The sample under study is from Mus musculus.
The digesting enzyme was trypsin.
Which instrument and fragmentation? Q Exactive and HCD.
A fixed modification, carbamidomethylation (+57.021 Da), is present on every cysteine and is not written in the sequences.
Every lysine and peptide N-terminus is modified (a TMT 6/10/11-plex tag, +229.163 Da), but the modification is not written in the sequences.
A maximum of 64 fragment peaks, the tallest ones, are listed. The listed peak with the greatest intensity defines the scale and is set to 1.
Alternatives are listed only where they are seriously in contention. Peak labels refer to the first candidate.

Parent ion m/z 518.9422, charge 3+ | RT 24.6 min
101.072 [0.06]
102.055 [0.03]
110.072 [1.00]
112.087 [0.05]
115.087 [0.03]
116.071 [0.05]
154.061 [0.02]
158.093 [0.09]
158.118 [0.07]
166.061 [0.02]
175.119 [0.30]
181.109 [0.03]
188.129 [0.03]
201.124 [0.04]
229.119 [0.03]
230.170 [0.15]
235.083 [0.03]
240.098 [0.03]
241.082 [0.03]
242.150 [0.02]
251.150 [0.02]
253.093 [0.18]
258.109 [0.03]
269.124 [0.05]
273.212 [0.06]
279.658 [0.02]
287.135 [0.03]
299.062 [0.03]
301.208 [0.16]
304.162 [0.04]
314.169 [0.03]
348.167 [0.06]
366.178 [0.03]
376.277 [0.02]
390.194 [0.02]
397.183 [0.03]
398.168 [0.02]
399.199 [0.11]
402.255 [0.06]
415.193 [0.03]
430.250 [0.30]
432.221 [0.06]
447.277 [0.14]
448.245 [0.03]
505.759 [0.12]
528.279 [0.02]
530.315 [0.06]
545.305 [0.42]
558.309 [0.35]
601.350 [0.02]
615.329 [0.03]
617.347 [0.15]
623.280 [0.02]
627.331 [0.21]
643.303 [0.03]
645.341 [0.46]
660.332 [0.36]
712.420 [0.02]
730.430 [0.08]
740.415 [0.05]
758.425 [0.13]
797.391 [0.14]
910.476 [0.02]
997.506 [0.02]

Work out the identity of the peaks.
175.119 -> y1 +R, 304.162 -> y2 +E, 432.221 -> y3 +Q, 545.305 -> y4 +L, 660.332 -> y5 +D, 797.391 -> y6 +H, 399.199 -> y6^2, 910.476 -> y7 +L, 997.506 -> y8 +S, 301.208 -> b1 +A, 430.250 -> b2 +E, 558.309 -> b3 +Q, 645.341 -> b4 +S, 758.425 -> b5 +L, 448.245 -> b6^2 +H, 505.759 -> b7^2 +D, 158.093 -> y1-NH3, 287.135 -> y2-NH3, 415.193 -> y3-NH3, 528.279 -> y4-NH3, 643.303 -> y5-NH3, 390.194 -> y6-H2O^2, 627.331 -> b4-H2O, 740.415 -> b5-H2O, 273.212 -> a1, 402.255 -> a2, 530.315 -> a3, 617.347 -> a4, 730.430 -> a5, 201.124 -> SL internal, 229.119 -> DL internal, 240.098 -> EQ-H2O internal, 242.150 -> LQ internal, 251.150 -> LH internal, 253.093 -> HD internal, 258.109 -> EQ internal, 366.178 -> LHD internal, 101.072 -> imm(Q), 102.055 -> imm(E), 110.072 -> imm(H), 112.087 -> imm(R-NH3), 230.170 -> tag ion

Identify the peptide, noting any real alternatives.
1. AEQSLHDLQER | confident